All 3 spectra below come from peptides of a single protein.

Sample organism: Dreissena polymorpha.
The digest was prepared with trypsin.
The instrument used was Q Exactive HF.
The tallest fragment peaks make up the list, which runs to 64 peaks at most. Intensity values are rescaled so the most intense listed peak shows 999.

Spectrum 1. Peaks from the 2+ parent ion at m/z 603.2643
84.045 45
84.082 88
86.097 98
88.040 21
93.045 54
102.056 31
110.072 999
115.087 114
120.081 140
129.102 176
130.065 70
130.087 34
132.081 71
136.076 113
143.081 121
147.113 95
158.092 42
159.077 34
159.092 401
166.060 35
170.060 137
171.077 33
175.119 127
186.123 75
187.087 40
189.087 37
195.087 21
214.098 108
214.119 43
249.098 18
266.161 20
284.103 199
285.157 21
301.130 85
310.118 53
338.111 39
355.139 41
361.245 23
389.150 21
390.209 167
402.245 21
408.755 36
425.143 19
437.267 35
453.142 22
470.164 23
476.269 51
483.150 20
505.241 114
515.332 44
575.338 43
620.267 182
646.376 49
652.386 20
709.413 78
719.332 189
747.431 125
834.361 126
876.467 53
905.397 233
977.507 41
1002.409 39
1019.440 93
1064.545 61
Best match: WNADVDDSQR, 0.99
Matched peaks:
84.045 45 Imm-Q-17
84.082 88 none
86.097 98 none
88.040 21 Imm-D
93.045 54 none
102.056 31 none
110.072 999 none
115.087 114 none
120.081 140 none
129.102 176 none
130.065 70 none
130.087 34 none
132.081 71 none
136.076 113 none
143.081 121 none
147.113 95 none
158.092 42 y1-17
159.077 34 none
159.092 401 Imm-W
166.060 35 none
170.060 137 none
171.077 33 none
175.119 127 y1
186.123 75 none
187.087 40 none
189.087 37 none
195.087 21 none
214.098 108 none
214.119 43 none
249.098 18 none
266.161 20 none
284.103 199 b2-17
285.157 21 none
301.130 85 b2
310.118 53 none
338.111 39 none
355.139 41 b3-17
361.245 23 none
389.150 21 none
390.209 167 y3
402.245 21 none
408.755 36 none
425.143 19 none
437.267 35 none
453.142 22 none
470.164 23 b4-17
476.269 51 none
483.150 20 none
505.241 114 y4
515.332 44 none
575.338 43 none
620.267 182 y5
646.376 49 none
652.386 20 none
709.413 78 none
719.332 189 y6
747.431 125 none
834.361 126 y7
876.467 53 none
905.397 233 y8
977.507 41 none
1002.409 39 y9-17
1019.440 93 y9
1064.545 61 none
Looks chimeric with: AASTETAVDTIK, charge 2, m/z 603.81; its peaks: 143.081: b2 | 147.113: y1 | 361.245: y3 | 476.269: y4 | 575.338: y5 | 646.376: y6 | 876.467: y8 | 1064.545: y10

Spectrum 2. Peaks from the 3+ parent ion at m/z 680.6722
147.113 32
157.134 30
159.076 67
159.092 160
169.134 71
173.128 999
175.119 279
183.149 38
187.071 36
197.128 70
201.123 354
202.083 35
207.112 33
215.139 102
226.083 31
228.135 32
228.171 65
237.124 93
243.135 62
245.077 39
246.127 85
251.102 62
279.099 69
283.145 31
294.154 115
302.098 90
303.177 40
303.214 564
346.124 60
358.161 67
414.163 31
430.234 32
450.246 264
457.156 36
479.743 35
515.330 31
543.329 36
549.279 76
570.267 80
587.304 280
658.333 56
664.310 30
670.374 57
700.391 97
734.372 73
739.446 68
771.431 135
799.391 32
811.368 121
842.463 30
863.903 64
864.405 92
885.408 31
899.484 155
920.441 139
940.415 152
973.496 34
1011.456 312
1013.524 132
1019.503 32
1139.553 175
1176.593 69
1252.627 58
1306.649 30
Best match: SILEDETLKAEFDMDKR, 0.99
Matched peaks:
147.113 32 none
157.134 30 none
159.076 67 none
159.092 160 none
169.134 71 none
173.128 999 a2
175.119 279 y1
183.149 38 none
187.071 36 none
197.128 70 int TL-18
201.123 354 b2
202.083 35 none
207.112 33 none
215.139 102 int TL
226.083 31 none
228.135 32 none
228.171 65 none
237.124 93 none
243.135 62 int LE
245.077 39 int ED
246.127 85 none
251.102 62 none
279.099 69 none
283.145 31 none
294.154 115 none
302.098 90 none
303.177 40 none
303.214 564 y2
346.124 60 int DET
358.161 67 int LED
414.163 31 none
430.234 32 none
450.246 264 none
457.156 36 none
479.743 35 none
515.330 31 none
543.329 36 none
549.279 76 y4
570.267 80 none
587.304 280 none
658.333 56 none
664.310 30 y5
670.374 57 none
700.391 97 none
734.372 73 none
739.446 68 none
771.431 135 none
799.391 32 y13^2+
811.368 121 y6
842.463 30 none
863.903 64 y14^2+
864.405 92 y14^2+ M+1
885.408 31 none
899.484 155 none
920.441 139 y15^2+
940.415 152 y7
973.496 34 none
1011.456 312 y8
1013.524 132 none
1019.503 32 none
1139.553 175 y9
1176.593 69 none
1252.627 58 y10
1306.649 30 none

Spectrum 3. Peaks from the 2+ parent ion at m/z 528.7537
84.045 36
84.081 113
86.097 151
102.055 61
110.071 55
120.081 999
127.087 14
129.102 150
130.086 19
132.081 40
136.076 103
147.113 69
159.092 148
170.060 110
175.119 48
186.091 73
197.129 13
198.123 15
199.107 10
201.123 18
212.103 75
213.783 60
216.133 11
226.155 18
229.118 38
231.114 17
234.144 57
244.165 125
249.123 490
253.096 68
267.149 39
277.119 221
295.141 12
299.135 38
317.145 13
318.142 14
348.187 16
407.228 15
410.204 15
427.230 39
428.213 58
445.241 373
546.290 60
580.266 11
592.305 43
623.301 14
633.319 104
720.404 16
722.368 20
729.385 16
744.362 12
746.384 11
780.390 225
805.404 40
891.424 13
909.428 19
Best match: FEFSTPNSK, 0.99
Matched peaks:
84.045 36 Imm-E-18
84.081 113 Imm-K-17
86.097 151 none
102.055 61 Imm-E
110.071 55 none
120.081 999 Imm-F
127.087 14 none
129.102 150 y1-18
130.086 19 y1-17
132.081 40 none
136.076 103 none
147.113 69 y1
159.092 148 none
170.060 110 none
175.119 48 none
186.091 73 none
197.129 13 none
198.123 15 none
199.107 10 int TP
201.123 18 none
212.103 75 int PN
213.783 60 none
216.133 11 y2-18
226.155 18 none
229.118 38 none
231.114 17 none
234.144 57 y2
244.165 125 none
249.123 490 a2
253.096 68 none
267.149 39 none
277.119 221 b2
295.141 12 none
299.135 38 int PNS
317.145 13 none
318.142 14 none
348.187 16 y3
407.228 15 none
410.204 15 none
427.230 39 y4-18
428.213 58 y4-17
445.241 373 y4
546.290 60 y5
580.266 11 none
592.305 43 none
623.301 14 none
633.319 104 y6
720.404 16 none
722.368 20 none
729.385 16 none
744.362 12 none
746.384 11 none
780.390 225 y7
805.404 40 none
891.424 13 y8-18
909.428 19 y8

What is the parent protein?
Vitellogenin domain-containing protein (DPMN_085284, A0A9D3YGL5).